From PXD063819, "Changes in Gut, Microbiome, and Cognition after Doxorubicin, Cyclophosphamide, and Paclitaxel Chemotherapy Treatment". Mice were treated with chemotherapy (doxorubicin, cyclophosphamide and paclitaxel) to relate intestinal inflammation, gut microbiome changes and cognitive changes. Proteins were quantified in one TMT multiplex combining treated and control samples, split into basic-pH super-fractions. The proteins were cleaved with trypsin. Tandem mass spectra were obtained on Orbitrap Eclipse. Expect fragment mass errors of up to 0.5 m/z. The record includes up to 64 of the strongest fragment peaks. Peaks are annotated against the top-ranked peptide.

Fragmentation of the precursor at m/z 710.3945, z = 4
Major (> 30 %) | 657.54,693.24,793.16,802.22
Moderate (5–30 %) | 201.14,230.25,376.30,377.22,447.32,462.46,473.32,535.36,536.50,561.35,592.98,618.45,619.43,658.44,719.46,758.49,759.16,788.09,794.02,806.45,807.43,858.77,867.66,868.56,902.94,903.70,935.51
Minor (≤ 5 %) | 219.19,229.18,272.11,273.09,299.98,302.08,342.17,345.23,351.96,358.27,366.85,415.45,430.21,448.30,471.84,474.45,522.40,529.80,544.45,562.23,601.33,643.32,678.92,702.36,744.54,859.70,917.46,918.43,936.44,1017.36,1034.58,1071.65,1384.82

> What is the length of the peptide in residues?
A total of 20 residues.

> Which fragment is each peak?
m/z 376.30: y1
m/z 447.32: y2
m/z 561.35: y3
m/z 618.45: y4
m/z 719.46: y5
m/z 806.45: y6
m/z 935.51: y7
m/z 1034.58: y8
m/z 415.45: b3(2+)
m/z 471.84: b4(2+)
m/z 1071.65: b5
m/z 536.50: b5(2+)
m/z 592.98: b6(2+)
m/z 657.54: b7(2+)
m/z 1384.82: b8
m/z 693.24: b8(2+)
m/z 758.49: b9(2+)
m/z 802.22: b10(2+)
m/z 867.66: b11(2+)
m/z 902.94: b12(2+)
m/z 358.27: y1-H2O
m/z 601.33: y4-NH3
m/z 702.36: y5-NH3
m/z 917.46: y7-H2O
m/z 793.16: b10-H2O(2+)
m/z 858.77: b11-H2O(2+)
m/z 377.22: y1 M+1
m/z 448.30: y2 M+1
m/z 562.23: y3 M+1
m/z 619.43: y4 M+1
m/z 807.43: y6 M+1
m/z 936.44: y7 M+1

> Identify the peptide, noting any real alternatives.
* [TMT6plex]-K[TMT6plex]ELLELEAMSMAVESTGNAK[TMT6plex] | 99%

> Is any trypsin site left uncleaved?
1 left uncut: after K1.